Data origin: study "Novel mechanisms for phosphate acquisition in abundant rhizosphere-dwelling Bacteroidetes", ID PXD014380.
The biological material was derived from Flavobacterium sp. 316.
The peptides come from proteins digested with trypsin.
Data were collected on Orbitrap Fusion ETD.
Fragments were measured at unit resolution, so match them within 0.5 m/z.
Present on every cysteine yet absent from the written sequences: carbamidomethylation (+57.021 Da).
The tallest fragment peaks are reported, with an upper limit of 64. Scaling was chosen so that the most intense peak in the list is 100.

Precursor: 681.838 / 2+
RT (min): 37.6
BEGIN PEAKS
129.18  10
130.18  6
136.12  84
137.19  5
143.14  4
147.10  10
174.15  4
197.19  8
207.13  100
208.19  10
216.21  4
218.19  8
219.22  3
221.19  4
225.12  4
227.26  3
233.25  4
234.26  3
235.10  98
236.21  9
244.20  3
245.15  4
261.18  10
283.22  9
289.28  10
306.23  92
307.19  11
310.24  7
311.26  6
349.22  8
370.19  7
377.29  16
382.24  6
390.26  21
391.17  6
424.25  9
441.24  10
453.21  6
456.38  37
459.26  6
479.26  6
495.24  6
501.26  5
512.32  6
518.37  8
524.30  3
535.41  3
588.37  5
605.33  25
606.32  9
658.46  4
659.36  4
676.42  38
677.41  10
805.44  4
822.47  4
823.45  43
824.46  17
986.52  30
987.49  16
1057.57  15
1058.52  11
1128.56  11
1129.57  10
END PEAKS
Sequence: AYAAYFASQATAK
P(correct): 0.99
Modified residues: none; Formula: C63H91N15O19; Calculated monoisotopic mass: 1361.6616 Da; Matched intensity: 74%; Order taken from the database: A1-Y2, A10-T11
Peak annotations: 207.13 [a2], 235.10 [b2], 306.23 [b3], 136.12 [imm. Y], 823.45 [y8], 676.42 [y7], 986.52 [y9], 605.33 [y6], 390.26 [y4], 824.46 [y8 isotope], 987.49 [y9 isotope], 377.29 [b4], 1057.57 [y10], 1128.56 [y11], 1058.52 [y10 isotope], 129.18 [y1-H2O], 147.10 [y1], 677.41 [y7 isotope], 606.32 [y6 isotope], 518.37 [y5], 349.22 [a4], 218.19 [y2], 391.17 [y4 isotope], 512.32 [a5], 501.26 [y5-NH3], 588.37 [y6-NH3], 805.44 [y8-H2O], 658.46 [y7-H2O]